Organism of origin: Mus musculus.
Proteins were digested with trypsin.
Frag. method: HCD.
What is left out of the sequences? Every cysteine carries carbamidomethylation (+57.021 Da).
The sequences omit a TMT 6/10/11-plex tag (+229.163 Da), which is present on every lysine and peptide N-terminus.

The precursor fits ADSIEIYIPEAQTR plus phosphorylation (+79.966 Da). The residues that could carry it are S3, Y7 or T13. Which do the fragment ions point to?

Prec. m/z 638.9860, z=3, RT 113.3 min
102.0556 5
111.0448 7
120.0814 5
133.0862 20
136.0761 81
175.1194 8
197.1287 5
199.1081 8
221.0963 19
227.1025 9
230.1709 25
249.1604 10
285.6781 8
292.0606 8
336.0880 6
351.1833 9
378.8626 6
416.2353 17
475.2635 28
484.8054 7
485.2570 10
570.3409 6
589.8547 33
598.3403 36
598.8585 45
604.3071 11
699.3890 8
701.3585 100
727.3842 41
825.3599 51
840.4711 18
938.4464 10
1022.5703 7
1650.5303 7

It is on S3, making the peptide ADS(+79.97)IEIYIPEAQTR. Ion(s) b(5) at 825.3599 and b(6) at 938.4464: match for S3, no match for Y7. The site that agrees with y(5) at 604.3071, b(5) at 825.3599 and b(6) at 938.4464 is S3 and not T13.

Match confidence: confident
Assignments: immonium E = 102.0556, immonium Y = 136.0761, y(1) = 175.1194, int PE-CO = 199.1081, int PE = 227.1025, cleaved tag = 230.1709, y(6) 2+ = 351.1833, b(2) = 416.2353, y(4) = 475.2635, b(3)-H3PO4 = 485.2570, b(4)-H3PO4 = 598.3403, y(5) = 604.3071, y(6) = 701.3585, b(5)-H3PO4 = 727.3842, b(5) = 825.3599, b(6)-H3PO4 = 840.4711, b(6) = 938.4464